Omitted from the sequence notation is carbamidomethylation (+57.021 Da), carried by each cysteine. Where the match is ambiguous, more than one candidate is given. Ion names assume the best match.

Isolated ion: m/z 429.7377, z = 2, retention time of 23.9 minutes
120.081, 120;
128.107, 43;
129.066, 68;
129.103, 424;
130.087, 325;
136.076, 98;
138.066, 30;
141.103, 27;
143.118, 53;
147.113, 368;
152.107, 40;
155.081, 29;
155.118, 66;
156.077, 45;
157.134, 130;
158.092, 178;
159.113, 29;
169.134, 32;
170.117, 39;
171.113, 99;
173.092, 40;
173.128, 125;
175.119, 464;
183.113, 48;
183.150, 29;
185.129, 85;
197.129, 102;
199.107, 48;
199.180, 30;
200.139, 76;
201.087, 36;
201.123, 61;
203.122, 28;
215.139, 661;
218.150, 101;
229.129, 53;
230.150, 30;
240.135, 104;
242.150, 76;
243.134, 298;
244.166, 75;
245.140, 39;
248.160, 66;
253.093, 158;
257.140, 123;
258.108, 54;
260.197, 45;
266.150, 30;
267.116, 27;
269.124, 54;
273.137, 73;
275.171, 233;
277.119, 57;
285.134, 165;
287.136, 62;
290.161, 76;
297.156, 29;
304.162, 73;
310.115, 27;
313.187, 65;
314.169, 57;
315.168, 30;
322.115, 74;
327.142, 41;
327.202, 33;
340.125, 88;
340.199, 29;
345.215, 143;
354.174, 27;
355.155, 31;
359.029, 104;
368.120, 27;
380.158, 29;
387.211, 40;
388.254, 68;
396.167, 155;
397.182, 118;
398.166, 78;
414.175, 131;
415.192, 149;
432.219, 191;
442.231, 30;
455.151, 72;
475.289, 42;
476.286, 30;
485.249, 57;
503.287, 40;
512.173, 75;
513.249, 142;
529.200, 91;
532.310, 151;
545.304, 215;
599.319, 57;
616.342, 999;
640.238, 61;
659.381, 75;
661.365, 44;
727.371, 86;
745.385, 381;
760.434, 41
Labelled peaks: y1 +R = 175.119; y2 +E = 304.162; y3 +Q = 432.219; y4 +L = 545.304; y5 +A = 616.342; y6 +E = 745.385; b2 +LE = 243.134; b3 +A = 314.169; y1-NH3 = 158.092; y2-NH3 = 287.136; y3-NH3 = 415.192; y5-NH3 = 599.319; y6-H2O = 727.371; a2 = 215.139; internal ALQ = 313.187; internal EALQ = 442.231
Shortlist:
1. LEALQER (very strong)
Modifications: none
Formula: C36H63N11O13
Calculated mass: 857.4607 Da
Protein: Peptide chain release factor 1 (prfA, B4EVR7)
Species: Proteus mirabilis
Residues the ladder does not order: none
Looks chimeric with: SDHDGQLGSLGAK/3 at m/z 428.88, with y1 = 147.113; y2 = 218.150; y3 = 275.171; b3 = 340.125; y4 = 388.254; b4 = 455.151; y5 = 475.289; b5 = 512.173; y6 = 532.310

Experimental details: Organisms in this study: Candida albicans and Proteus mirabilis HI4320. Conditions of this sample: strain: HI4320; medium: KBM cell culture medium; treatment: none (unconditioned medium); time: 5 h. Digestion was done with trypsin. The peptides were measured on Q Exactive HF.